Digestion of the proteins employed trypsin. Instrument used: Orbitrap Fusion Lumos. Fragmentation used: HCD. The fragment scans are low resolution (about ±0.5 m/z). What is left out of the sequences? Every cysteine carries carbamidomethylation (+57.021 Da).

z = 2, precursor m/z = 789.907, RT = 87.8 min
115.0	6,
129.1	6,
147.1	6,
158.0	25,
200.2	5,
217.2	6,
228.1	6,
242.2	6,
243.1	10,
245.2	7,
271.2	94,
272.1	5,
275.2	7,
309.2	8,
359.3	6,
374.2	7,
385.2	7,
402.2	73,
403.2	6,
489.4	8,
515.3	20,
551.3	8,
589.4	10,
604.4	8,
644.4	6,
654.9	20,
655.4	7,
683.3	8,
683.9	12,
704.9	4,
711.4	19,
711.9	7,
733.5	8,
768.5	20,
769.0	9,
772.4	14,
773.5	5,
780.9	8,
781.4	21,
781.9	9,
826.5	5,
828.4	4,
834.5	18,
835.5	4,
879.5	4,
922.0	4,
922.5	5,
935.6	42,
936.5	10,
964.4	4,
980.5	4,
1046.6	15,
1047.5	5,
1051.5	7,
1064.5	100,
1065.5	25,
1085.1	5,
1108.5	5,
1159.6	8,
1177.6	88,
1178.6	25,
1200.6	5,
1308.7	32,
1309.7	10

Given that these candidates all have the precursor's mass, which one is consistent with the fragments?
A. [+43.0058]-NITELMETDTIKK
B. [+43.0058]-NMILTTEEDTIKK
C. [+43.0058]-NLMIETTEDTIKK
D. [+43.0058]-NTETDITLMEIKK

C, that is, [+43.0058]-NLMIETTEDTIKK.

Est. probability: 90%
Matched peaks: 1064.5 is y9, 271.2 is b2, 1177.6 is y10, 402.2 is b3, 935.6 is y8, 1308.7 is y11, 158.0 is b1, 1065.5 is y9 isotope, 1178.6 is y10 isotope, 515.3 is b4, 654.9 is y11++, 711.4 is y12++, 834.5 is y7, 1046.6 is y9-H2O, 589.4 is y10++, 1309.7 is y11 isotope, 243.1 is a2, 936.5 is y8 isotope, 1159.6 is y10-H2O, 780.9 is parent-H2O++, 489.4 is y4, 733.5 is y6, 604.4 is y5, 275.2 is y2, 385.2 is b3-NH3, 374.2 is a3, 147.1 is y1, 403.2 is b3 isotope, 129.1 is y1-H2O, 644.4 is b5, 828.4 is b7-H2O, 835.5 is y7 isotope